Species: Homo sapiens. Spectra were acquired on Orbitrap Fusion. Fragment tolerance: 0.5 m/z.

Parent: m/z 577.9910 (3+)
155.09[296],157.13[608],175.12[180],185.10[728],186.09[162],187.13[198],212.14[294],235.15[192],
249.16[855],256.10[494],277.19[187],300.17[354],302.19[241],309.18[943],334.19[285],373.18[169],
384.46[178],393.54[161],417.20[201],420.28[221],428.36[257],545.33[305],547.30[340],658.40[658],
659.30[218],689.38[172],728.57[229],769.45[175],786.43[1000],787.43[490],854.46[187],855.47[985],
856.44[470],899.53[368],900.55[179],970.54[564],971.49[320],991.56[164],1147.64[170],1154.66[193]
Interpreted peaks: y1 +K[+8.0142] at 155.09, y2 +G at 212.14, y3 +P at 309.18, y8 at 855.47, y8²⁺ at 428.36, y9 +K[+8.0142] at 991.56, y10 +Y at 1154.66, y13²⁺ +GMI at 728.57, b2 +LY at 277.19, b3 +G at 334.19, b9-H2O²⁺ at 547.30, a2 at 249.16, y8+i at 856.44
Best candidate: LYGMIYK[+8.0142]PHALQPGK[+8.0142]
Reliability: firm, 99%
Modified residues: a heavy SILAC label on K7 and a heavy SILAC label on K15 | Calculated monoisotopic mass: 1730.9513 Da | Mass error: -0.1 ppm | Intensity explained: 38% | Neutral mass: 1730.951 Da | Residues whose order the peaks leave open: L1-Y2, M4-I5, P8-Q12